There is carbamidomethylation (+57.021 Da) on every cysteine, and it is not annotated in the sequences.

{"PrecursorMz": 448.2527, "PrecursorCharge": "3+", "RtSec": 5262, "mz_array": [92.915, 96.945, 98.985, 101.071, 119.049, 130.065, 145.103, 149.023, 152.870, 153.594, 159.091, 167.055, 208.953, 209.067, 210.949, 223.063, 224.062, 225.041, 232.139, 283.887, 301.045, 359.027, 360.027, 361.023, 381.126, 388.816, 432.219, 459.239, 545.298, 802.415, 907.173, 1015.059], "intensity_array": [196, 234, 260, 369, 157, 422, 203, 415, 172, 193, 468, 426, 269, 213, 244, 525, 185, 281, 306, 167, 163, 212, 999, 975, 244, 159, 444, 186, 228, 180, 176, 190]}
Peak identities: 159.09 (W immonium), 432.22 (y4), 101.07 (a2), 232.14 (y2), 545.30 (y5), 802.42 (y7)
Best match: GASLIVWAIAEGR
Estimated confidence: 0.90
Mods: none
Precursor error: -3.1 ppm
Matched intensity: 20%
Bonds covered: 4 of 12

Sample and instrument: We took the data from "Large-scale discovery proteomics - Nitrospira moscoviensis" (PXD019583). organism=Nitrospira moscoviensis. Sample details: run type: fraction series; strain: M-1; genome: NZ_CP011801.1; material: cells; medium: NOB mineral salts medium with nitrite; setting: membrane bioreactor, steady state; extract: soluble protein fraction, high pH reversed-phase fractionated; fraction: high pH fraction 7. Proteins were digested with trypsin. Measured on Q Exactive.